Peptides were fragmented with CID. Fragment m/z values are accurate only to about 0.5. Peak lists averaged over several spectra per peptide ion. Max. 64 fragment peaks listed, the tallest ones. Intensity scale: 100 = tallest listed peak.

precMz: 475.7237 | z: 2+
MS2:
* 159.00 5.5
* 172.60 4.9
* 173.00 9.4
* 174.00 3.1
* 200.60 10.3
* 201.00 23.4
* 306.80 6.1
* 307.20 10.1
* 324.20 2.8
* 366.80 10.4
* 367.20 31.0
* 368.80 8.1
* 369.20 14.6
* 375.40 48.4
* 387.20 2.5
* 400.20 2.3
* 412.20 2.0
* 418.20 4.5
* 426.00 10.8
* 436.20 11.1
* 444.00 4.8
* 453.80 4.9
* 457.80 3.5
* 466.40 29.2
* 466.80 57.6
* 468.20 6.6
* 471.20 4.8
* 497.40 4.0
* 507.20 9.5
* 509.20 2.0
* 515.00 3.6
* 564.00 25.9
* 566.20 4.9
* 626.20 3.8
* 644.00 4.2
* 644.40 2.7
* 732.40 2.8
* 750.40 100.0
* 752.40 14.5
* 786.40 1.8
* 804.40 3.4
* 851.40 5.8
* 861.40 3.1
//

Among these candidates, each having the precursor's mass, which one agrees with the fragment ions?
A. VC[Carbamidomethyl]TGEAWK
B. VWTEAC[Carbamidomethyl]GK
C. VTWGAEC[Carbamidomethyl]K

C fits best.

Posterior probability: 99%
Peak identities:
imm W	159.00
a2	173.00
b2	201.00
y2	307.20
y6-H2O++	366.80
b3-H2O	369.20
y6++	375.40
b3	387.20
y3-H2O	418.20
y7++ or b4-H2O	426.00
y3	436.20
prec-H2O++	466.80
b5-H2O	497.40
y4	507.20
y5	564.00
b6-H2O	626.20
b6	644.40
y6-H2O	732.40
y6	750.40
b7-H2O	786.40
b7	804.40
y7	851.40